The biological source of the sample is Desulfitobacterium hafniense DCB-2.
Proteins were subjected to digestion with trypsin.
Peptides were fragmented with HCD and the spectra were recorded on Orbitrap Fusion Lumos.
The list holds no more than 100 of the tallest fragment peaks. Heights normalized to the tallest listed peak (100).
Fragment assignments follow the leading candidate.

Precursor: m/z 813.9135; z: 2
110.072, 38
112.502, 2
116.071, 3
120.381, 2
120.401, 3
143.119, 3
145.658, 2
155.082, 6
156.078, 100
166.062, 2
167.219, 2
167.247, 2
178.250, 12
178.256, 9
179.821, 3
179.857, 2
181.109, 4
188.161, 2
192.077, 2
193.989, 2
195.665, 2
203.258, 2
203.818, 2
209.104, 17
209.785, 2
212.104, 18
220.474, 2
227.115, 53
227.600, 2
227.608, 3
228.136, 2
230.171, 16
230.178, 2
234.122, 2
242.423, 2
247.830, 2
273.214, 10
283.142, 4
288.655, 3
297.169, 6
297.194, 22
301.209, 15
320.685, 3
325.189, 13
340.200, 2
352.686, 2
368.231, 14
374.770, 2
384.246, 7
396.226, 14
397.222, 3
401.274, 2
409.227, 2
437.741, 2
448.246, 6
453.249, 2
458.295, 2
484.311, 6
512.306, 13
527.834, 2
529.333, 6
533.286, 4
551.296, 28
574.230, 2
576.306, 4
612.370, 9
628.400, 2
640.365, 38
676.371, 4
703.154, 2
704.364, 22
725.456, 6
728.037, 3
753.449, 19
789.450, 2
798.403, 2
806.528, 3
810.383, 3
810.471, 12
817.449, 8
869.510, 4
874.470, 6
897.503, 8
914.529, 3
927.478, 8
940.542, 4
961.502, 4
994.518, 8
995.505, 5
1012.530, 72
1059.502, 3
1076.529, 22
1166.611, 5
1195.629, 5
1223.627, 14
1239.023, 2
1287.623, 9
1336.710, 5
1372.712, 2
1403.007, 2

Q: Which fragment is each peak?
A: y1 +H at 156.078; y2 +A at 227.115; y3 +I at 340.200; y4 +G at 397.222; y6 +PG at 551.296; y9 +GSD at 810.383; b1 +[TMT6plex]-A at 301.209; b2 +M[Oxidation] at 448.246; b3 +Q at 576.306; b4 +Q at 704.364; b5 +I at 817.449; b6 +G at 874.470; b7 +S at 961.502; b8 +D at 1076.529; b11 +PGG at 1287.623; y2-H2O at 209.104; b2-CH4SO at 384.246; b3-CH4SO at 512.306; b4-CH4SO at 640.365; b5-CH4SO at 753.449; b6-CH4SO at 810.471; b7-CH4SO at 897.503; b8-CH4SO at 1012.530; b8-NH3 at 1059.502; b10-CH4SO at 1166.611; b11-CH4SO at 1223.627; b12-CH4SO at 1336.710; a1 at 273.214; a4 at 676.371; a5 at 789.450; internal PGG at 212.104; internal GGI at 228.136; internal PGGI at 325.189; internal PGGIA at 396.226; immonium H at 110.072; intact tag at 230.171

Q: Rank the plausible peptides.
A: [TMT6plex]-AM[Oxidation]QQIGSDPGGIAH [almost certain, 99%]